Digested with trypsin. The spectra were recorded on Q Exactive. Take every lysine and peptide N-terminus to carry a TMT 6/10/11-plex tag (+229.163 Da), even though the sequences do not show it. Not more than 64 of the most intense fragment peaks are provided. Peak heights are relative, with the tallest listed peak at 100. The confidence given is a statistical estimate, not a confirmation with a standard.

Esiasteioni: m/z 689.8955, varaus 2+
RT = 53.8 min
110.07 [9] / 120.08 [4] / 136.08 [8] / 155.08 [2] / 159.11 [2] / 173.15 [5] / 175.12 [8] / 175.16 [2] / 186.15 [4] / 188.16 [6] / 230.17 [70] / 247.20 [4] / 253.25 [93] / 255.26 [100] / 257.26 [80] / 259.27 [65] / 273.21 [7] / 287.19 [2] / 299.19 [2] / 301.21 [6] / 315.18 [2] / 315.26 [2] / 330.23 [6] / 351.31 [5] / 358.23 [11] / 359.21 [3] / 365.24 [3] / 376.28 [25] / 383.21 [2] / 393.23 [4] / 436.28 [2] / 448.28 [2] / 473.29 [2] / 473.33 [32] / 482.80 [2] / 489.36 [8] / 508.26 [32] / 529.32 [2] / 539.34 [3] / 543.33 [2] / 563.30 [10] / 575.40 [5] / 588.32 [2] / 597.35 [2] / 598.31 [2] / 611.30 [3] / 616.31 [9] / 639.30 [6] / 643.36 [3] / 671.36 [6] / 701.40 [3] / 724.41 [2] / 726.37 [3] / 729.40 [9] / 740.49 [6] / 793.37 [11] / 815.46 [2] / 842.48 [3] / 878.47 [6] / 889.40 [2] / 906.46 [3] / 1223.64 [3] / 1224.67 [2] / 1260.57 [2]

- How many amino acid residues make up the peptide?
  Residues: 8.

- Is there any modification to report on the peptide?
  No modifications to list.

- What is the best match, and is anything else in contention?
  YDMPGIPK
Chance of being right: 99%

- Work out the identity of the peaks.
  [(136.08, "Y immonium"), (230.17, "tag ion"), (365.24, "a1"), (376.28, "y1"), (393.23, "b1"), (473.33, "y2"), (508.26, "b2"), (611.30, "a3"), (639.30, "b3"), (740.49, "y5"), (793.37, "b5"), (878.47, "a6"), (906.46, "b6")]

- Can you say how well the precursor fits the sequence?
  +2.4 ppm, based on a calculated m/z of 689.8939.